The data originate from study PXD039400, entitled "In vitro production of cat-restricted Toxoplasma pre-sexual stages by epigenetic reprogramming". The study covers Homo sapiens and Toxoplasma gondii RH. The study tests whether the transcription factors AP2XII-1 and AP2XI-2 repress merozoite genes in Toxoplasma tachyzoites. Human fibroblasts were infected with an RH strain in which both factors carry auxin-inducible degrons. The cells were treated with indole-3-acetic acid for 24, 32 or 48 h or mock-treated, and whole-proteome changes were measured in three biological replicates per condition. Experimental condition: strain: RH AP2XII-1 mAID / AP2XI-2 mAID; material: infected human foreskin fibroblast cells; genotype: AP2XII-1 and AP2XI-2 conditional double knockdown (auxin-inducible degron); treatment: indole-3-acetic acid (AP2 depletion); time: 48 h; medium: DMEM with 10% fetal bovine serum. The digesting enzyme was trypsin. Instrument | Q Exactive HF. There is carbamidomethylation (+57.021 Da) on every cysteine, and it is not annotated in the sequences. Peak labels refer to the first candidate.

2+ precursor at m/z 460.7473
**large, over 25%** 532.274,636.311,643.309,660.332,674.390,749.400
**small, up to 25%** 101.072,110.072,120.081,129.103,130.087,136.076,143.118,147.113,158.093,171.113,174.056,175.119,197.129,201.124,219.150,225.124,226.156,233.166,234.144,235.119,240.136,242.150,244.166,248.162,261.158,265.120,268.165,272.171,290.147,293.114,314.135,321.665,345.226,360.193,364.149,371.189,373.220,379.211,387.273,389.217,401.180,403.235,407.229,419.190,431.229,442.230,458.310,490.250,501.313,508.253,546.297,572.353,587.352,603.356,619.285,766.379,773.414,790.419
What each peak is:
175.119,y1
290.147,y2
419.190,y3
532.274,y4
660.332,y5
773.414,y6
261.158,b2
389.217,b3
158.093,y1-NH3
401.180,y3-H2O
643.309,y5-NH3
321.665,y5-H2O++
233.166,a2
101.072,immonium Q
120.081,immonium F
What it could be:
#1 FLQIEDR, 0.99
Modifications: none
Formula: C41H65N11O13
Error: +4.0 ppm
Matched intensity: 29%
Backbone bonds with an ion: 6 of 6
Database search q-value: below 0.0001
Taxon: Toxoplasma gondii
Neutral mass: 919.480 Da